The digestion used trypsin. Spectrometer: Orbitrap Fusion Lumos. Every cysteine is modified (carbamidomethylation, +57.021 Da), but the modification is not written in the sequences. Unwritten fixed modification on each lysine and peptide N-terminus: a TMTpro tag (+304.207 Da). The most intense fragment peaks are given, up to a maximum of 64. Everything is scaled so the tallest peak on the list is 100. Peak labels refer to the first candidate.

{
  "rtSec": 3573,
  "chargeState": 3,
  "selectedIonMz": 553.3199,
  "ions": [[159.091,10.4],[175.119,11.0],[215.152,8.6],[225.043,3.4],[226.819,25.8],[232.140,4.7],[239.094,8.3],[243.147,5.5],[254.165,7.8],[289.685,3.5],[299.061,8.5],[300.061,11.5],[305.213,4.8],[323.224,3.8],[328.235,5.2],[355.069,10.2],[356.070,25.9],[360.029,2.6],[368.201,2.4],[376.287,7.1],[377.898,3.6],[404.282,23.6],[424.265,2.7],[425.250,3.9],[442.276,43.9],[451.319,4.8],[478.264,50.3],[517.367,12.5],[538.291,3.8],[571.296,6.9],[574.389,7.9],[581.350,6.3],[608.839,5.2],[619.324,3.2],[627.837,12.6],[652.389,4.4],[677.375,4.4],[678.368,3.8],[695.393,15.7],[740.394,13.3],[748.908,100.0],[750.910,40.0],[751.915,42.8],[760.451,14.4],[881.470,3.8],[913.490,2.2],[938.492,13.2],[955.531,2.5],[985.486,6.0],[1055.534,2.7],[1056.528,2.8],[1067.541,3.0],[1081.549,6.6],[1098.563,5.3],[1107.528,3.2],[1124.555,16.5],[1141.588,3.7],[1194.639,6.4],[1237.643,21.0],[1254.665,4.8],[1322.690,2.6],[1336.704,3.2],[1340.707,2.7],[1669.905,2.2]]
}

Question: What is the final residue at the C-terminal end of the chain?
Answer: R, that is, arginine.

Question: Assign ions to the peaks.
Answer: y8++ 478.264, y4 442.276, b1 404.282, y11-NH3 1237.643, y10-NH3 1124.555, y6-NH3 695.393, b5 760.451, y8-NH3 938.492, y11++ 627.837, b2 517.367, y1 175.119, immonium W 159.091, b3 574.389, a1 376.287, y10++ 571.296, y5-NH3 581.350, b8++ 608.839, whole tag 305.213, y11 1254.665, y2 232.140, y4-NH3 425.250, y7-NH3 881.470, y10 1141.588, y11-NH3++ 619.324, y9-NH3 1067.541, y4-H2O 424.265, internal NRP 368.201

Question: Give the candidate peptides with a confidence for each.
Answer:
#1 VIGEGWNRPIGR [0.99]

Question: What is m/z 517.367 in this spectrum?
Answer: The ion at m/z 517.367 is b2, corresponding to the first 2 residues (VI), charge 1+.

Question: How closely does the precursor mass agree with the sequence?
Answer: Theoretical m/z 553.3201; mass error -0.4 ppm.

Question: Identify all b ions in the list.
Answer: b1, b2, b3, b5 and b8.

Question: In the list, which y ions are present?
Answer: y1, y2, y4, y8, y10 and y11.